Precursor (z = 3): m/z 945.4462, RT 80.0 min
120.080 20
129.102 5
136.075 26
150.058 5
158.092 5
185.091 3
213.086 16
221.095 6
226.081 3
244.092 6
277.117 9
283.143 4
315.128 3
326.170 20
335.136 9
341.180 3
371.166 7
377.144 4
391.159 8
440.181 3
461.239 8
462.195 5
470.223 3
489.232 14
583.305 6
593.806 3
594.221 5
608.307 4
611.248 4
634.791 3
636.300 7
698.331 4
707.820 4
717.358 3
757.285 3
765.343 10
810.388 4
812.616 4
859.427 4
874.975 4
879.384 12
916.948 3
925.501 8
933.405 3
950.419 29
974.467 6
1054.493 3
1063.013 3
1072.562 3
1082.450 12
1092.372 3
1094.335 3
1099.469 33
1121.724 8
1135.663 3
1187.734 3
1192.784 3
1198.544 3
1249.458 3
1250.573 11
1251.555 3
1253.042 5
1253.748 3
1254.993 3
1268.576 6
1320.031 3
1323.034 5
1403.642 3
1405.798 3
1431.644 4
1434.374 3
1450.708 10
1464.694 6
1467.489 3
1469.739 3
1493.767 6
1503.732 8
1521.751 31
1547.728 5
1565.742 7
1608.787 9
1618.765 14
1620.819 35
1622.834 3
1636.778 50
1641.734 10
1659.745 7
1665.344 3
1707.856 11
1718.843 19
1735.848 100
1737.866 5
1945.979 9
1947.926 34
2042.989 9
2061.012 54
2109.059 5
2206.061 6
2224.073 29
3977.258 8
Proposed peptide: DPKELDKVFNDYTAVPDLYFENAM - very strong
Cleavages seen: 19 of 23 | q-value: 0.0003 | Precursor neutral mass: 2833.317 Da | Stretches of unproven order: D1-P2, K7-V8, D11-Y12, F20-E21
Peak annotations: 150.058 is y_1, 221.095 is y_2, 335.136 is y_3, 611.248 is y_5, 1099.469 is y_9, 1198.544 is y_10, 213.086 is b_2, 341.180 is b_3, 470.223 is b_4, 583.305 is b_5, 698.331 is b_6, 925.501 is b_8, 1072.562 is b_9, 593.806 is b_10++, 1464.694 is b_12, 1565.742 is b_13, 1636.778 is b_14, 1735.848 is b_15, 916.948 is b_16++, 1947.926 is b_17, 974.467 is b_17++, 2061.012 is b_18, 2224.073 is b_19, 594.221 is y_5-NH3, 757.285 is y_6-NH3, 1082.450 is y_9-NH3, 1547.728 is b_13-H2O, 1618.765 is b_14-H2O, 810.388 is b_14-NH3++, 859.427 is b_15-H2O++, 2042.989 is b_18-H2O, 2206.061 is b_19-H2O, 185.091 is a_2, 1608.787 is a_14, 1707.856 is a_15, 226.081 is int. EN-H2O, 244.092 is int. EN, 277.117 is int. FE, 315.128 is int. ENA, 326.170 is int. PDL, 377.144 is int. FND, 391.159 is int. FEN, 440.181 is int. YFE, 462.195 is int. FENA, 489.232 is int. PDLY, 636.300 is int. PDLYF, 765.343 is int. PDLYFE, 120.080 is Imm-F, 136.075 is Imm-Y

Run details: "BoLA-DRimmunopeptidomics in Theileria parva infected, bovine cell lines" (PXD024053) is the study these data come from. Sample: Bos taurus. The workflow contained no protease digestion step.